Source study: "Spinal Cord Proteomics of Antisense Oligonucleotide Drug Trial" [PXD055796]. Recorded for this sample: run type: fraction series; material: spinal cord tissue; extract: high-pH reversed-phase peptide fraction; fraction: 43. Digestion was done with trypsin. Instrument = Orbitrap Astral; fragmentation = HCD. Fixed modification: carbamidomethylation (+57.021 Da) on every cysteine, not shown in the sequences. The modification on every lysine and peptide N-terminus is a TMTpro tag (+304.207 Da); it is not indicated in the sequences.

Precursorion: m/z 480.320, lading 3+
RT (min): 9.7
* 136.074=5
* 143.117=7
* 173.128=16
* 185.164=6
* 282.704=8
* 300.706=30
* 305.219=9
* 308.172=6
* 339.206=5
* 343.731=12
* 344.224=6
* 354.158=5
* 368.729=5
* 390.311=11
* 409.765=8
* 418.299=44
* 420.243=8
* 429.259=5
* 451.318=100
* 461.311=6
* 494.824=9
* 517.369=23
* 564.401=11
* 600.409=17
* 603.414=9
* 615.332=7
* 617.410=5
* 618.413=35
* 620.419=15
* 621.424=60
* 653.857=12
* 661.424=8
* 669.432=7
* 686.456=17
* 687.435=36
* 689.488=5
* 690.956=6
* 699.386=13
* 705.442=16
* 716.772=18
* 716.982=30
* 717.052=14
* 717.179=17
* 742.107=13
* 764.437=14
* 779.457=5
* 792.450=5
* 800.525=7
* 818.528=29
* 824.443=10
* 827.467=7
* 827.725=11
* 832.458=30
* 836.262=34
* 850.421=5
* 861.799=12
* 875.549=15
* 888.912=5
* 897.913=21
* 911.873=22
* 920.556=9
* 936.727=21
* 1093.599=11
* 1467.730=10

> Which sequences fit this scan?
IVTSLGLK
ID confidence: 99%

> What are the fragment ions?
y2^2	282.704
b1	418.299
y1	451.318
b2	517.369
y2	564.401
y3-18	603.414
b3	618.413
y3	621.424
b4-18	687.435
b4	705.442
b5-18	800.525
b5	818.528
b6	875.549